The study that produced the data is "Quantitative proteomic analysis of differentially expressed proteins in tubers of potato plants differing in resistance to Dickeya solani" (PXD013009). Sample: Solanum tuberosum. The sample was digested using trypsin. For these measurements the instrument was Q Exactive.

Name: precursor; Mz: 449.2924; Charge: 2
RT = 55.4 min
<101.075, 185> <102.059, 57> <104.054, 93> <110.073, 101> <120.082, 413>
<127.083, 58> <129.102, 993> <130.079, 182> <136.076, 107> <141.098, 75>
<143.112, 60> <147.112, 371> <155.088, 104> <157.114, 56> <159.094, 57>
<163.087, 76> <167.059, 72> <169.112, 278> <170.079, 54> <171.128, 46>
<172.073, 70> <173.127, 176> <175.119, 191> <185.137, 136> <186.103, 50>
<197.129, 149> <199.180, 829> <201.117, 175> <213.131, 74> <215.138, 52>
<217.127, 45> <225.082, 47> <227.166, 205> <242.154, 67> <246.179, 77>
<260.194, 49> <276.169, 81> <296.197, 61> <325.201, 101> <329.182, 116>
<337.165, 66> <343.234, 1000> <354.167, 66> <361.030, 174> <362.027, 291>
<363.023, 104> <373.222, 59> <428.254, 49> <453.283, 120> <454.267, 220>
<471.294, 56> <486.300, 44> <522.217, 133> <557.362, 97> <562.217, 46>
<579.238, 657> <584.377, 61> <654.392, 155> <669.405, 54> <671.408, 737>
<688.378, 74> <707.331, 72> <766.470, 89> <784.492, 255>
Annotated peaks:
147.112  y1 +K
246.179  y2 +V
343.234  y3 +P
471.294  y4 +Q
584.377  y5 +I
671.408  y6 +S
784.492  y7 +L
129.102  y1-H2O
453.283  y4-H2O
454.267  y4-NH3
296.197  b3-H2O
199.180  a2
329.182  int SIQ
Ranking:
* ILSIQPVK (0.99)
Modifications: none; Formula: C42H76N10O11; Calculated monoisotopic mass: 896.5695 Da; Precursor error: +0.8 ppm; Measured neutral mass: 896.570 Da; Residues whose order the peaks leave open: none